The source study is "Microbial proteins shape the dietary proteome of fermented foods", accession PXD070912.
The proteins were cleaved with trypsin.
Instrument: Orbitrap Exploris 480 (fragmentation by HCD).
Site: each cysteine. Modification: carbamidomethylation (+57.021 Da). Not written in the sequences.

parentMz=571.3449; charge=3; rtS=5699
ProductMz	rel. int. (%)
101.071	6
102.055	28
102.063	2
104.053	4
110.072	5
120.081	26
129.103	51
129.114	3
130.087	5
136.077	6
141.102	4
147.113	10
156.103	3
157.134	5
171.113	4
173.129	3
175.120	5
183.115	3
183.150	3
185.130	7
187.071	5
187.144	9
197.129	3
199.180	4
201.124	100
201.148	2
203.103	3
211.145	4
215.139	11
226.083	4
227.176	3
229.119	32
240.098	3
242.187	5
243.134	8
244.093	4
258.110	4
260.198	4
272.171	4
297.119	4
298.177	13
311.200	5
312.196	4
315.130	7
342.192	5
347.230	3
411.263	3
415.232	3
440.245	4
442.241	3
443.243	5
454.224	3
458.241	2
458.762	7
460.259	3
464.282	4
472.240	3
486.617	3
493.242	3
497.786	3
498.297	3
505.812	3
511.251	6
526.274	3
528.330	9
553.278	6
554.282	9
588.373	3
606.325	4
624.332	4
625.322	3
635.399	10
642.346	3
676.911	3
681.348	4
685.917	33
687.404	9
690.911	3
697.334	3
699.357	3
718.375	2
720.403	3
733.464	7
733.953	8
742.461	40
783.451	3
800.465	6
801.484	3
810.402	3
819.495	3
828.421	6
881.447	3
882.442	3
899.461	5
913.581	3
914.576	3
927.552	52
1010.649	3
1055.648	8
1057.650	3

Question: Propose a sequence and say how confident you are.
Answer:
1. DILTTIKPELLQSLK, near certain

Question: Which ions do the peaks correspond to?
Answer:
  101.071 imm Q
  102.055 imm E
  129.103 y1-H2O
  130.087 y1-NH3
  147.113 y1
  187.144 int LT-CO
  197.129 int LT-H2O
  199.180 int IL-CO
  201.124 a2
  203.103 int TT
  215.139 int LT
  227.176 int IL
  229.119 b2
  242.187 y2-H2O
  243.134 int EL
  260.198 y2
  347.230 y3
  464.282 y8^2+
  528.330 y9^2+
  588.373 y5
  635.399 y11^2+
  676.911 y12-H2O^2+
  685.917 y12^2+
  733.953 y13-NH3^2+
  742.461 y13^2+
  927.552 y8
  1055.648 y9

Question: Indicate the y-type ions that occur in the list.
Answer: y1, y2, y3, y5, y8, y9, y11, y12 and y13.